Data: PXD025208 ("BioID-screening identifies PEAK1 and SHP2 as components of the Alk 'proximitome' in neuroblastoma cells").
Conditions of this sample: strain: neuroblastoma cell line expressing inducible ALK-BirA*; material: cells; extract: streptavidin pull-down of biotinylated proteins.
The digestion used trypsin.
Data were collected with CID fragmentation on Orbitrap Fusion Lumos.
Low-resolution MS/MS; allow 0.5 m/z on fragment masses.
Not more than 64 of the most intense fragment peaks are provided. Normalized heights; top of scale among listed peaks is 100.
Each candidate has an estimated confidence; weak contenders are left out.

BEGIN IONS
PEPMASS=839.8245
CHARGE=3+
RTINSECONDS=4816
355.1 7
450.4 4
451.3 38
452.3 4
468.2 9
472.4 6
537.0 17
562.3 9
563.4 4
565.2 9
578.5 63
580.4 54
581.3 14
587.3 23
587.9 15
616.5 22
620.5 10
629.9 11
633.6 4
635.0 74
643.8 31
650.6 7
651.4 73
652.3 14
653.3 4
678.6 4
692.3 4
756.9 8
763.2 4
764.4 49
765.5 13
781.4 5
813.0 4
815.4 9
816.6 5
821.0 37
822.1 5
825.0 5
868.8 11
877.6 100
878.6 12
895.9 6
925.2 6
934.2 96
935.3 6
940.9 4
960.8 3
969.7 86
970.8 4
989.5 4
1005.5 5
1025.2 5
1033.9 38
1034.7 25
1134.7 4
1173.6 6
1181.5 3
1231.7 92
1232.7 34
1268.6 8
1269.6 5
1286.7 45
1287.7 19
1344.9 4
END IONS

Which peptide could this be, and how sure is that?
[TMTpro]-FLLHQETLPEQLLAEK[TMTpro] - 99%

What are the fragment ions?
y1: 451.3
b1: 452.3
b5++: 472.4
b6++: 537.0
y2-H2O: 562.3
y2-H2O isotope: 563.4
b2: 565.2
y2: 580.4
y2 isotope: 581.3
b7++: 587.3
y8++: 616.5
b8-H2O++: 635.0
b8++: 643.8
y3: 651.4
y3 isotope: 652.3
b9++: 692.3
b10++: 756.9
y4: 764.4
y4 isotope: 765.5
b4: 815.4
b4 isotope: 816.6
b11++: 821.0
b12-H2O++ or b12-NH3++: 868.8
y5: 877.6
y5 isotope: 878.6
b13-H2O++: 925.2
b13++: 934.2
b14++: 969.7
y6: 1005.5
b15++ or y15++: 1033.9
y7: 1134.7
b7: 1173.6
y8: 1231.7
y8 isotope: 1232.7
b8: 1286.7
b8 isotope: 1287.7
y9: 1344.9